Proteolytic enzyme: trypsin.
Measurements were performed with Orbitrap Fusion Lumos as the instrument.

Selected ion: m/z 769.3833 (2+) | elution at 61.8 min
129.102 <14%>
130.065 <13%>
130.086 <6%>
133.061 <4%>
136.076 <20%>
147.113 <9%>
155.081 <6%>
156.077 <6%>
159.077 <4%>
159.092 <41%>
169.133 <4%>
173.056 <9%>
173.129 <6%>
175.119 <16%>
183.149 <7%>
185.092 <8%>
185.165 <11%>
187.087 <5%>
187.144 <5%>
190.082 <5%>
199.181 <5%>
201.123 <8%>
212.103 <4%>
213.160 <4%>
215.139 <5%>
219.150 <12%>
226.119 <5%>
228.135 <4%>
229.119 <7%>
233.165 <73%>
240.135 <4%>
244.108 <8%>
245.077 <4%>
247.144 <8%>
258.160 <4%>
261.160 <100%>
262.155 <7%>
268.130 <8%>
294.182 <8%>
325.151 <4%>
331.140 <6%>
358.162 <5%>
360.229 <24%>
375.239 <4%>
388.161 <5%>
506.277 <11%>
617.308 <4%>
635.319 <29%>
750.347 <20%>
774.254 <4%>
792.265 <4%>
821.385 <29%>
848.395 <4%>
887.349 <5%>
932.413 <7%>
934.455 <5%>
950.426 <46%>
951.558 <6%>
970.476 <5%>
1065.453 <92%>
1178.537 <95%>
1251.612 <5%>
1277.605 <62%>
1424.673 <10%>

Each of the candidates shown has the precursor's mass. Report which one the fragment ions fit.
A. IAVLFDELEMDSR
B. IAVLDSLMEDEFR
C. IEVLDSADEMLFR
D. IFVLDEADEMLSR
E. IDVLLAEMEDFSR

D fits best.

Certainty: 99%
Labelled peaks: y1 = 175.119 | y2 = 262.155 | y3 = 375.239 | y4 = 506.277 | y5 = 635.319 | y6 = 750.347 | y7 = 821.385 | y8 = 950.426 | y9 = 1065.453 | y10 = 1178.537 | y11 = 1277.605 | y12 = 1424.673 | b2 = 261.160 | b3 = 360.229 | y5-H2O = 617.308 | y8-H2O = 932.413 | a2 = 233.165 | LS-CO internal = 173.129 | VL-CO internal = 185.165 | LS internal = 201.123 | VL internal = 213.160 | FV-CO internal = 219.150 | LD internal = 229.119 | DE internal = 245.077 | FV internal = 247.144 | LDE internal = 358.162